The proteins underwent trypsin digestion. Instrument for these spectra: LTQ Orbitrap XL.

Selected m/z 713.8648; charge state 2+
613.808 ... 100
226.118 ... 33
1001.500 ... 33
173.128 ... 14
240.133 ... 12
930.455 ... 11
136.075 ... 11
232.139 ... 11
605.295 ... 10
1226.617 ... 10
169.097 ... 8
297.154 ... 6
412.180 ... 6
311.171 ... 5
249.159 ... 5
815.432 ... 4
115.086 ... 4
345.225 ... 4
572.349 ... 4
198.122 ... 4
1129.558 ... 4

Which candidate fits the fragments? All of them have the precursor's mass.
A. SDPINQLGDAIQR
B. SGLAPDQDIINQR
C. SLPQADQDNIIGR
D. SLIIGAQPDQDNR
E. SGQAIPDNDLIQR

Best fit: C
Count of matched b and y ions: 0 for A, 1 for B, 9 for C, 2 for D and 0 for E.

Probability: 99%
Peak annotations: 173.13 a2 | 198.12 internal PQ-CO | 226.12 internal PQ | 232.14 y2 | 297.15 internal PQA | 345.23 y3 | 412.18 internal PQAD | 572.35 y5 | 605.30 y11-NH3++ | 613.81 y11++ | 815.43 y7 | 930.46 y8 | 1001.50 y9 | 1129.56 y10 | 1226.62 y11